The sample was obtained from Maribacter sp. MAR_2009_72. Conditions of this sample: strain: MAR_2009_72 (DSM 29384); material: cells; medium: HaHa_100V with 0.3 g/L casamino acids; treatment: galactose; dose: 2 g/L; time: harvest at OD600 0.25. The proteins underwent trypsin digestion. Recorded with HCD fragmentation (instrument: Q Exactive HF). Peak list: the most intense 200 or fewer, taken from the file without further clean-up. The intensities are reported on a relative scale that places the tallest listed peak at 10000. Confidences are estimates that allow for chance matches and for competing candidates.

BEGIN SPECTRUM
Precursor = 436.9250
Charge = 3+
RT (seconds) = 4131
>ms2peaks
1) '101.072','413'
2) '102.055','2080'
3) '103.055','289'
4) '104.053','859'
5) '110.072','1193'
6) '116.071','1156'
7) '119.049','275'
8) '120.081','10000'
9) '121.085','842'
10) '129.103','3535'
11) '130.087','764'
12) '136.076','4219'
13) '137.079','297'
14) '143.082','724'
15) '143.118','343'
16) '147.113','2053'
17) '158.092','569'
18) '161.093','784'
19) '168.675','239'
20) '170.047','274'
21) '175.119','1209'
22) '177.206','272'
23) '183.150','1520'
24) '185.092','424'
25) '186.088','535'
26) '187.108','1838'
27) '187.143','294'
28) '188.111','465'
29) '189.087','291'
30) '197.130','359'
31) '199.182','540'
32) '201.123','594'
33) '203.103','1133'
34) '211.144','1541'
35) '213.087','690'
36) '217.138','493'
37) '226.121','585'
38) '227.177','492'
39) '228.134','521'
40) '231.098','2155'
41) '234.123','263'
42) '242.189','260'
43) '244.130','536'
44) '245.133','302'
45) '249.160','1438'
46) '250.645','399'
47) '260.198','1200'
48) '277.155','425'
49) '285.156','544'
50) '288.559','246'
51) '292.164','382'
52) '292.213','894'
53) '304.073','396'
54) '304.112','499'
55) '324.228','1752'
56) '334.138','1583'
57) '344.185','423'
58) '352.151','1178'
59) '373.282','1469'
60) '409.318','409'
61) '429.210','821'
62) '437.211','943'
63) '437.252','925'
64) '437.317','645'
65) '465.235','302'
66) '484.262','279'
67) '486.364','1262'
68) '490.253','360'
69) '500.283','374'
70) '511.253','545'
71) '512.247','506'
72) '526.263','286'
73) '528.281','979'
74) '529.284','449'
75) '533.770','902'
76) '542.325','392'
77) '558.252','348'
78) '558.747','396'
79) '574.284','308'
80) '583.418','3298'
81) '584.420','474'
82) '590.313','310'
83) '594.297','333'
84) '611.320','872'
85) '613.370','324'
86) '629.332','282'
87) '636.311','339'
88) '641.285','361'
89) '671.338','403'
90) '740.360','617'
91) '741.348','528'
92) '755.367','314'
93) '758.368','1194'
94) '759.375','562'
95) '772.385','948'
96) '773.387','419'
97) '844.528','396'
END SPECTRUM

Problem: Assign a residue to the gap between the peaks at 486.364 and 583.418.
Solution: Peak-to-peak difference 97.054; matches proline (P), residue mass 97.053.

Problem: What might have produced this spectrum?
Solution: STYINFPILLK
Reliability: 85%
Runners-up: STYINFPLLLK (confidence 15%)
Mass alone cannot separate the I and L versions.

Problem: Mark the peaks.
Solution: immonium F at 120.081, immonium F iso1 at 121.085, y1-18 at 129.103, y1-17 at 130.087, immonium Y at 136.076, immonium Y iso1 at 137.079, y1 at 147.113, a2 at 161.093, y3^2 at 187.143, b2 at 189.087, y2-18 at 242.189, y2 at 260.198, y5^2 at 292.213, PIL internal at 324.228, b3-18 at 334.138, b3 at 352.151, y3 at 373.282, b4 at 465.235, y4 at 486.364, y5 at 583.418, y5 iso1 at 584.420, y7 at 844.528

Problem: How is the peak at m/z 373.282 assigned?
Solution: You are looking at y3 at m/z 373.282, which corresponds to the last 3 residues (LLK), charge 1+.

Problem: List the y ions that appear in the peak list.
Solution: y1, y2, y3, y4, y5 and y7.

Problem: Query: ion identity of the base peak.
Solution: The peak at m/z 120.081 comes from immonium F, that is, the immonium ion of phenylalanine.

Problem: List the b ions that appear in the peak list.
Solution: b2, b3 and b4.